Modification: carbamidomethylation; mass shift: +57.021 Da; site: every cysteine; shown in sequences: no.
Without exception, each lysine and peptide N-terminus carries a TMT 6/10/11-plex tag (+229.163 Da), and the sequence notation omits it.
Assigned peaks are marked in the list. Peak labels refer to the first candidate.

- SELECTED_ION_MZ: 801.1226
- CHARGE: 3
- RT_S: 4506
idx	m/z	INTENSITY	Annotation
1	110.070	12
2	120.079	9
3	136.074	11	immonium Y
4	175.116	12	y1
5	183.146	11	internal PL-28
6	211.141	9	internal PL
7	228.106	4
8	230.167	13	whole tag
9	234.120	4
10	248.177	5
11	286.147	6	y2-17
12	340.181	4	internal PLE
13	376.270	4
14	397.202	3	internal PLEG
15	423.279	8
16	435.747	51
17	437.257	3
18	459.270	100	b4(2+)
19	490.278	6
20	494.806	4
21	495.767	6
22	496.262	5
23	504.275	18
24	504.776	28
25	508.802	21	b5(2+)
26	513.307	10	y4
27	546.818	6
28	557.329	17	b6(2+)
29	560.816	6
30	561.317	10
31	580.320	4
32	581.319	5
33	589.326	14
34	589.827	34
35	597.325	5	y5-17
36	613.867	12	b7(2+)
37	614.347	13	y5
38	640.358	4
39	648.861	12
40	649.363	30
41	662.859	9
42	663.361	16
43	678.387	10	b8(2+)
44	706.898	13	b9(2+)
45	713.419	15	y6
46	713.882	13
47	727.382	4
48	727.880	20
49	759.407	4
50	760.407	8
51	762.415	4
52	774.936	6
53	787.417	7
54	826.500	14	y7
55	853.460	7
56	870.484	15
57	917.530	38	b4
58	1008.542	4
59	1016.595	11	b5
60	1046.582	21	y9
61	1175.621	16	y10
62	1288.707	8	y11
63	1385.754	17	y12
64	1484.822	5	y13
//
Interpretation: KNTDVPLEGYLVTPIQR - near certain, 99%
Modified residues: only the fixed ones; Formula: C103[13C]8H183N25[15N]2O31; Mass error: -13.4 ppm; Bond coverage: 11 of 16; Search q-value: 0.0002; Neutral mass: 2400.346 Da; Order taken from the database: K1-D4, P14-Q16

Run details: Sample organism: Mus musculus. The sample: run type: fraction series; material: striatum; mixed conditions: vehicle + L-dopa and sitagliptin + L-dopa; fraction: fraction 11. The protease used was trypsin. How were the spectra acquired? On Orbitrap Exploris 240, using HCD.